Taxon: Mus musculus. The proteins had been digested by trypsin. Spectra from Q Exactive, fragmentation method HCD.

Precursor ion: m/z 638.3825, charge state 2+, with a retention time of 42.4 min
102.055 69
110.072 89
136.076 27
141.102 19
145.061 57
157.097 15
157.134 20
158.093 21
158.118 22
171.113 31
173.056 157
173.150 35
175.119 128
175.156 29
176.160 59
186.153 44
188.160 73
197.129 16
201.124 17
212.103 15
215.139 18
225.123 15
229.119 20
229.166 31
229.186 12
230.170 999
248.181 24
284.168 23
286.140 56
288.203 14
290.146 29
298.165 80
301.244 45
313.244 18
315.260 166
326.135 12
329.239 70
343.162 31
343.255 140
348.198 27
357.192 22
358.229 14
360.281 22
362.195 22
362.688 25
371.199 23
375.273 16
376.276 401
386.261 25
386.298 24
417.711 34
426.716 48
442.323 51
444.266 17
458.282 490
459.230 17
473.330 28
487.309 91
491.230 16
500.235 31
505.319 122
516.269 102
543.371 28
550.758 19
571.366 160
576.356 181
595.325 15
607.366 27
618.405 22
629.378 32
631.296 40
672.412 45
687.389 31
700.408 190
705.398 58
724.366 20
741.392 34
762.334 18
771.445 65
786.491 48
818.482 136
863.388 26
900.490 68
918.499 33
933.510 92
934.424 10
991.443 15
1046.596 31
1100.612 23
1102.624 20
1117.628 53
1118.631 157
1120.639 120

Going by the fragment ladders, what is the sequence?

Precursor m/z 638.3825, charge 2+, neutral mass 1274.750 Da.

y ions: C-terminus first, starting mass water plus a proton (19.018):
y1 376.276: +357.258 = K(+229.16)
y2 505.319: +129.043 = E
y3 576.356: +71.037 = A
y4 705.398: +129.042 = E
y5 818.482: +113.084 = L/I
y6 933.510: +115.028 = D
Between the last y ion and the whole peptide (MH+): 342.25 = L/I with the terminal +229.16

b ladder, read from the N-terminal end, beginning with a proton (1.007):
b1 343.255: +342.248 = L/I with the terminal +229.16
b2 458.282: +115.027 = D
b3 571.366: +113.084 = L/I
b4 700.408: +129.042 = E
b5 771.445: +71.037 = A
b6 900.490: +129.045 = E
From the last b ion up to MH+ less water: 357.26 = K(+229.16)

The matching peptide is (tmt)-IDLEAEK(tmt); 1274.749 Da is its calculated mass. These steps cannot tell L from I.

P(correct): 99%
Peak labels:
* 102.055 = imm E
* 230.170 = whole tag
* 315.260 = a1
* 343.255 = b1
* 376.276 = y1
* 458.282 = b2
* 487.309 = y2-H2O
* 505.319 = y2
* 543.371 = a3
* 571.366 = b3
* 576.356 = y3
* 629.378 = precursor-H2O++
* 672.412 = a4
* 687.389 = y4-H2O
* 700.408 = b4
* 705.398 = y4
* 771.445 = b5
* 818.482 = y5
* 900.490 = b6
* 933.510 = y6